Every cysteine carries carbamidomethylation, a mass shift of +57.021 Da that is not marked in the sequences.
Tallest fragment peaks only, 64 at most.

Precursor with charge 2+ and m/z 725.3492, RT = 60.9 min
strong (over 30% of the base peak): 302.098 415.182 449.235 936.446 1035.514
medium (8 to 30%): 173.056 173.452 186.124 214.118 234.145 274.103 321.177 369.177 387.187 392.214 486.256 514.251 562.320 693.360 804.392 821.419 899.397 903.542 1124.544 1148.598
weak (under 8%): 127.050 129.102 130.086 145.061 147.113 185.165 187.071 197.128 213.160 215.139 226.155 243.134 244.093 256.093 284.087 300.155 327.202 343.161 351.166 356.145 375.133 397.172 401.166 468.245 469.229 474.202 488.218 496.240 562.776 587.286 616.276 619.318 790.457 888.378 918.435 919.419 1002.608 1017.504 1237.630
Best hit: N(+0.98)GELVDQMIGASSK
Match confidence: 99%
PTMs: deamidation on N1; Chemical formula: C59H100N16O24S; Monoisotopic mass: 1448.6817 Da; Error: +1.5 ppm; Matched intensity: 79%; Backbone bonds with an ion: 12 of 13; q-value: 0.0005
Fragment assignments: 936.446 y9+; 302.098 b3+; 1035.514 y10+; 449.235 y5+; 415.182 b4+; 562.320 y6+; 693.360 y7+; 321.177 y3+; 387.187 a4+; 1148.598 y11+; 821.419 y8+; 173.056 b2+; 486.256 a5+; 804.392 y8-NH3+; 514.251 b5+; 392.214 y4+; 234.145 y2+; 274.103 a3+; 129.102 y1-H2O+; 284.087 b3-H2O+; 397.172 b4-H2O+; 145.061 a2+; 147.113 y1+; 185.165 internal LV-CO; 243.134 internal EL; 375.133 internal DQM; 300.155 internal GEL; 919.419 y9-NH3+; 213.160 internal LV; 244.093 internal DQ; 918.435 y9-H2O+; 187.071 internal GE; 215.139 internal EL-CO; 888.378 b8+; 130.086 y1-NH3+; 1017.504 y10-H2O+; 343.161 internal VDQ; 488.218 internal DQMI; 474.202 internal VDQM; 496.240 b5-H2O+

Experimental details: Organisms in this study: Sulfurospirillum multivorans and Sulfurospirillum cavolei NBRC 109482. Sample conditions: material: cells; extract: crude extract, short SDS gel cleanup. enzyme=trypsin. Setup: Orbitrap Fusion, HCD.